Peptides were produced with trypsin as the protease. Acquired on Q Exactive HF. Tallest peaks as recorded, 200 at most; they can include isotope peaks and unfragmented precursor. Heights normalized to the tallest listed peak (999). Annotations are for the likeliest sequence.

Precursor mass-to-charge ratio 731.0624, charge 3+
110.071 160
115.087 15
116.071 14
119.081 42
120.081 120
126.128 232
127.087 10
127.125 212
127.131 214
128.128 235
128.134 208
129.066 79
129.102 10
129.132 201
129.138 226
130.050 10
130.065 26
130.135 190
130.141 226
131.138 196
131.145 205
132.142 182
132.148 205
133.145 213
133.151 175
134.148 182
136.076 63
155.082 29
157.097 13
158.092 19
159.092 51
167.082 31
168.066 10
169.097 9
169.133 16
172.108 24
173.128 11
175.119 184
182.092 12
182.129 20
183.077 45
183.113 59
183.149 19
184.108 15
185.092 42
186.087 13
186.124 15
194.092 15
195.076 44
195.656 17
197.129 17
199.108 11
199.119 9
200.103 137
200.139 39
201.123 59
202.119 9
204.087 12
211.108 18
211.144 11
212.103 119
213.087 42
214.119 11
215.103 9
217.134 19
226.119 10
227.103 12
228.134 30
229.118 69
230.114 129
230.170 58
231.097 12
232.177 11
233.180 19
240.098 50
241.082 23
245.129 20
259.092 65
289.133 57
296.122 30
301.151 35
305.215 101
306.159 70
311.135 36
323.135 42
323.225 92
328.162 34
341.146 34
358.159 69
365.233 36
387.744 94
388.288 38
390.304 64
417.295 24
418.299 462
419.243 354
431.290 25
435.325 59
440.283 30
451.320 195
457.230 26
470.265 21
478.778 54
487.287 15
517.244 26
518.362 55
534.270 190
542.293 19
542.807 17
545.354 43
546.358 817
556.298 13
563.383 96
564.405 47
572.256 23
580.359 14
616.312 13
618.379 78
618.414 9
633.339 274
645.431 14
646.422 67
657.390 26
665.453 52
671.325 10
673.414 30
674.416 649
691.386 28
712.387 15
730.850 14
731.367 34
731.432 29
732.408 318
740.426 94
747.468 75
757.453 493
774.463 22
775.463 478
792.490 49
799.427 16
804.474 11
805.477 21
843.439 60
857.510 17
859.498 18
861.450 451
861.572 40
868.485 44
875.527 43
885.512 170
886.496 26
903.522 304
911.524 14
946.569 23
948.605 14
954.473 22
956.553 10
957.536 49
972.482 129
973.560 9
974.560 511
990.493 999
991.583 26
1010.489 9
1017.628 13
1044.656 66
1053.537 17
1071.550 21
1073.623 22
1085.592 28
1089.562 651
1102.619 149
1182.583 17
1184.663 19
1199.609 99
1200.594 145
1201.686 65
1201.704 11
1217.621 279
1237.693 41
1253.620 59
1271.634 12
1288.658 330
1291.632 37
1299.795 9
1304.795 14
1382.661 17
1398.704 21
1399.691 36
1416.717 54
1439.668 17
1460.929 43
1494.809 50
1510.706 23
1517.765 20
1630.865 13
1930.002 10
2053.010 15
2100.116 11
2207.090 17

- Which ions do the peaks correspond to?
  175.119 (y1), 306.159 (y2), 419.243 (y3), 534.270 (y4), 633.339 (y5), 861.450 (y7), 990.493 (y8), 1089.562 (y9), 1217.621 (y10), 1288.658 (y11), 1416.717 (y12), 1517.765 (y13), 418.299 (b1), 546.358 (b2), 674.416 (b3), 775.463 (b4), 903.522 (b5), 974.560 (b6), 1102.619 (b7), 1201.686 (b8), 158.092 (y1-NH3), 289.133 (y2-NH3), 517.244 (y4-NH3), 616.312 (y5-NH3), 843.439 (y7-H2O), 972.482 (y8-H2O), 1071.550 (y9-H2O), 1199.609 (y10-H2O), 1200.594 (y10-NH3), 1271.634 (y11-NH3), 1398.704 (y12-H2O), 1399.691 (y12-NH3), 657.390 (b3-NH3), 757.453 (b4-H2O), 885.512 (b5-H2O), 886.496 (b5-NH3), 956.553 (b6-H2O), 957.536 (b6-NH3), 1085.592 (b7-NH3), 1184.663 (b8-NH3), 390.304 (a1), 518.362 (a2), 646.422 (a3), 747.468 (a4), 875.527 (a5), 946.569 (a6), 172.108 (internal QA-CO), 200.103 (internal QA), 200.139 (internal QV-CO), 201.123 (internal VE-CO), 202.119 (internal QT-CO), 211.108 (internal VE-H2O), 212.103 (internal QT-H2O), 215.103 (internal VD), 228.134 (internal QV), 229.118 (internal VE), 230.114 (internal QT), 231.097 (internal EE-CO), 241.082 (internal EE-H2O), 259.092 (internal EE), 301.151 (internal TQA), 328.162 (internal QAQ), 358.159 (internal VEE), 457.230 (internal VEEV), 305.215 (cleaved tag), 126.128 (tag reporter), 127.125 (tag reporter), 127.131 (tag reporter), 128.128 (tag reporter), 128.134 (tag reporter), 129.132 (tag reporter), 129.138 (tag reporter), 130.135 (tag reporter), 130.141 (tag reporter), 131.138 (tag reporter), 131.145 (tag reporter), 132.142 (tag reporter), 132.148 (tag reporter), 133.145 (tag reporter), 133.151 (tag reporter), 134.148 (tag reporter)

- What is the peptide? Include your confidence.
  [+304.2071]-LQQTQAQVEEVVDIMR, firm, 99%

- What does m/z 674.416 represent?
  m/z 674.416 is b3: the first 3 residues (LQQ), charge 1+.